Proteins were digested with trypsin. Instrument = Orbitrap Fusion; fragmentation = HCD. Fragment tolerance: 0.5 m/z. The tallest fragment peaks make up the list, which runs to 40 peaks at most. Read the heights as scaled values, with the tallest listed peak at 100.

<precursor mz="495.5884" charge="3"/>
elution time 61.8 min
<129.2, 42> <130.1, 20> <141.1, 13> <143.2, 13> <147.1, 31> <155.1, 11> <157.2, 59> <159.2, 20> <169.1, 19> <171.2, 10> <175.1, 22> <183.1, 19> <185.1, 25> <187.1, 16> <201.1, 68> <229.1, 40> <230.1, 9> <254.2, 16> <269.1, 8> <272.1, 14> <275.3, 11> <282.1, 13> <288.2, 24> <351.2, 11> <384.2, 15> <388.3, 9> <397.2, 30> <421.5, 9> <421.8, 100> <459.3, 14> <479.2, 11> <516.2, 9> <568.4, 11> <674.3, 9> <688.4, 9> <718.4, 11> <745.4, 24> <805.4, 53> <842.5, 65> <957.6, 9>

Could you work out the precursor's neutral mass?
In daltons, 1483.743, from (m/z − 1.00728) × 3.

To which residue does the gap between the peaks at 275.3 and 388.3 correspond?
The step is 113.0; leucine or isoleucine (L/I) has residue mass 113.1 and matches it.

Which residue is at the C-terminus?
K, that is, lysine.

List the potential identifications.
EGLDLDPGNDALKK (99%)

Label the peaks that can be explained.
| m/z | ion |
|---|---|
| 129.2 | y1-H2O |
| 147.1 | y1 |
| 159.2 | a2 |
| 169.1 | b2-H2O |
| 187.1 | b2 |
| 272.1 | a3 |
| 275.3 | y2 |
| 282.1 | b3-H2O |
| 388.3 | y3 |
| 397.2 | b4-H2O |
| 421.8 | y8++ |
| 459.3 | y4 |
| 479.2 | y9++ |
| 688.4 | y6 |
| 745.4 | y7 |
| 842.5 | y8 |
| 957.6 | y9 |

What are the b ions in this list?
b2.

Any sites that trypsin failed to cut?
1 altogether: after K13.

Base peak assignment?
Identity of m/z 421.8: y8++ - the last 8 residues (PGNDALKK), charge 2+.